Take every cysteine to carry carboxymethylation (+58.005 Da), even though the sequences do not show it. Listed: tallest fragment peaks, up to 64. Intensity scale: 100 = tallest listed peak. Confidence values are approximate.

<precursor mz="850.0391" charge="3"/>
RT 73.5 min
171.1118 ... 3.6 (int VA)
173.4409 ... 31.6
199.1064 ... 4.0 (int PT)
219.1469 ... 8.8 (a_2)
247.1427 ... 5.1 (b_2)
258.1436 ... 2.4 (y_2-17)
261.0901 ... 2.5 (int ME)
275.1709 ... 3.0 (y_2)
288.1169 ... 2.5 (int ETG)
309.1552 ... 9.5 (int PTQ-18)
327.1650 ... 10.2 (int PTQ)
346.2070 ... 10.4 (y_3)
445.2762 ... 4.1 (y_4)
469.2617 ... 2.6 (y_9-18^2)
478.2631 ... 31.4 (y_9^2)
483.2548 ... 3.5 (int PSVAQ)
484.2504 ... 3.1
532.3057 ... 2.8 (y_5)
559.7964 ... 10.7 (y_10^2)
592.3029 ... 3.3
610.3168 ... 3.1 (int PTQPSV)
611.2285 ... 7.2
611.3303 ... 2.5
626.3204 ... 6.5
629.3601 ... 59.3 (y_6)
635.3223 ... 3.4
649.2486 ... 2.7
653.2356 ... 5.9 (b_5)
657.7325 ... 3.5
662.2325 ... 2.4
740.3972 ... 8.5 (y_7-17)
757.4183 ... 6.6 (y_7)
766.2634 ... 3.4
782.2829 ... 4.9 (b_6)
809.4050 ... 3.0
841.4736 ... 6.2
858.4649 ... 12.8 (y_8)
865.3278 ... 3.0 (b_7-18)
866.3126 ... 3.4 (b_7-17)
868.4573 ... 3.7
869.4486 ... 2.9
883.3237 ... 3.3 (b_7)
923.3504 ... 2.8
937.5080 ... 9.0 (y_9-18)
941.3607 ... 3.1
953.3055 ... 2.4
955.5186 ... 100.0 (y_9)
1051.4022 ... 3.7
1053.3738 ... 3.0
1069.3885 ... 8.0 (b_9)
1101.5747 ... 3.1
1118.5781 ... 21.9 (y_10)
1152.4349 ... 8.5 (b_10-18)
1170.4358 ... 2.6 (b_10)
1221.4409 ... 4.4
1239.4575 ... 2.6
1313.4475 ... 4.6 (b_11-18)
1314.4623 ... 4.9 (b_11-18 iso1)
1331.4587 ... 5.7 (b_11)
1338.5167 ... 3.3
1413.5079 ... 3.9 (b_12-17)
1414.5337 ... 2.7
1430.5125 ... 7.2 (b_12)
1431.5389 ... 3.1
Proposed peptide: VFCNMETGETCVYPTQPSVAQK, 99%
Theoretical neutral mass: 2547.0968 Da
Bonds covered: 16 of 21
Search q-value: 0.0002
Neutral mass: 2547.095 Da
Residues whose order the peaks leave open: V1-F2, C3-M5, G8-E9, Q21-K22

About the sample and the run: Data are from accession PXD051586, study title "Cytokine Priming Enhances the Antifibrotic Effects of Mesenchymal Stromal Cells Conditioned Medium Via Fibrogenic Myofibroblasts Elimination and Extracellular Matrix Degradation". Taxonomy: Homo sapiens. The sample: strain: adipose-derived mesenchymal stromal cells; material: conditioned medium; treatment: none (resting); extract: proteins retained on 3 kDa filter. Cleaved with trypsin. The instrument used was Orbitrap Fusion.